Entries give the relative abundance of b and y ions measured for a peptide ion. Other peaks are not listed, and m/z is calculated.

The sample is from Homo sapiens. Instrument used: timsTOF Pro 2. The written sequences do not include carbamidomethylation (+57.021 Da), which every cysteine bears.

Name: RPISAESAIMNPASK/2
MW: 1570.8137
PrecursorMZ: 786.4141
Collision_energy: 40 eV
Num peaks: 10
402.235 63 y4
516.278 25 y5
760.402 32 y7
812.426 42 b8
918.471 100 y9
925.510 28 b9
1056.551 41 b10
1170.594 29 b11
1338.683 24 b13
1415.720 30 y14

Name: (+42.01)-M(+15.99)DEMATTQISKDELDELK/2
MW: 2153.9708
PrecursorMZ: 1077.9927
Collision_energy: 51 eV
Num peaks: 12
434.123 82 b3
504.266 34 y4
565.163 37 b4
617.350 100 y5
636.200 47 b5
737.248 26 b6
746.393 45 y6
966.354 43 b8
989.515 75 y8
1076.547 41 y9
1079.438 70 b9
1519.785 37 y13

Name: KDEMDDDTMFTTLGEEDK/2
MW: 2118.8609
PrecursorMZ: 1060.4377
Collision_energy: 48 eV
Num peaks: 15
262.140 47 y2
504.212 37 b4
577.246 100 y5
619.239 99 b5
690.330 32 y6
734.266 27 b6
791.378 16 y7
849.293 62 b7
892.426 27 y8
950.341 63 b8
1039.494 11 y9
1081.381 68 b9
1228.450 30 b10
1271.582 44 y11
1430.545 17 b12

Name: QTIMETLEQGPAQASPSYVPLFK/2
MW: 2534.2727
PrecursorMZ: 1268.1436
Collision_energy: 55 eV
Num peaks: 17
294.181 55 y2
343.198 88 b3
504.318 100 y4
603.281 59 b5
603.386 57 y5
704.328 76 b6
817.412 27 b7
946.455 29 b8
950.535 62 y8
1037.567 78 y9
1074.514 42 b9
1108.604 50 y10
1236.662 43 y11
1299.625 6 b12
1404.752 45 y13
1461.774 70 y14
1498.721 39 b14

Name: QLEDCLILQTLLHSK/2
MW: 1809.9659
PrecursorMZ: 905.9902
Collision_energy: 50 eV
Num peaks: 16
371.193 40 b3
371.204 80 y3
484.288 53 y4
486.219 52 b4
597.372 32 y5
646.250 31 b5
698.420 86 y6
759.334 58 b6
826.478 78 y7
872.418 33 b7
939.562 100 y8
985.502 25 b8
1052.646 48 y9
1325.761 26 y11
1440.777 43 b12
1440.788 31 y12

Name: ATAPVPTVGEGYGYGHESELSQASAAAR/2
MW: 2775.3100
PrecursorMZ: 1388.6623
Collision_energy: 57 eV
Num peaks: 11
440.250 64 b5
475.262 80 y5
674.358 48 y7
737.419 63 b8
761.390 31 y8
794.441 100 b9
874.474 28 y9
980.505 37 b11
1143.568 78 b12
1219.591 13 y12
1356.650 28 y13

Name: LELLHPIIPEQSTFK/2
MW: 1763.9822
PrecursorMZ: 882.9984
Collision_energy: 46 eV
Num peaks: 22
243.134 30 b2
294.181 20 y2
356.218 28 b3
395.229 10 y3
469.302 21 b4
482.261 30 y4
606.361 100 b5
610.320 27 y5
703.414 4 b6
739.362 14 y6
816.498 14 b7
836.415 62 y7
929.582 39 b8
949.499 32 y8
1062.583 4 y9
1155.677 20 b10
1159.636 39 y10
1283.736 6 b11
1296.695 9 y11
1409.779 10 y12
1471.816 6 b13
1522.863 3 y13

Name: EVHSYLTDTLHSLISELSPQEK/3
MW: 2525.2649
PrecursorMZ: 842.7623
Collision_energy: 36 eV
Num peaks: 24
366.177 44 b3
501.267 69 y4
588.299 42 y5
648.815 56 b11^2
684.362 49 y12^2
692.331 43 b12^2
701.383 17 y6
729.357 27 b6
748.873 84 b13^2
791.428 53 y14^2
830.404 33 b7
830.425 37 y7
899.465 47 y16^2
913.452 28 b16^2
917.457 20 y8
945.431 29 b8
969.994 11 b17^2
1030.542 32 y9
1037.539 100 y18^2
1046.479 46 b9
1081.055 25 y19^2
1143.626 39 y10
1149.584 39 y20^2
1230.658 28 y11

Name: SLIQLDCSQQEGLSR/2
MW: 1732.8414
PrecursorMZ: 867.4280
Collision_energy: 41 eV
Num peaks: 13
375.235 83 y3
432.257 23 y4
442.266 49 b4
555.350 40 b5
561.299 41 y5
670.377 70 b6
689.358 25 y6
817.416 61 y7
830.408 44 b7
904.448 58 y8
1064.479 59 y9
1179.506 39 y10
1292.590 100 y11

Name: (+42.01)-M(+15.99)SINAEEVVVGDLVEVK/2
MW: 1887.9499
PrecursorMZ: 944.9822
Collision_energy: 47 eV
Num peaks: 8
375.224 70 y3
587.376 59 y5
702.403 100 y6
759.425 56 y7
858.493 62 y8
957.562 32 y9
1056.630 13 y10
1314.715 66 y12

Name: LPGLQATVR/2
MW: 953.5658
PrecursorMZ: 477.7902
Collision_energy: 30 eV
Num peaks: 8
268.166 14 b3
375.235 17 y3
446.272 35 y4
574.331 66 y5
681.393 20 b7
687.415 35 y6
744.436 100 y7
841.489 32 y8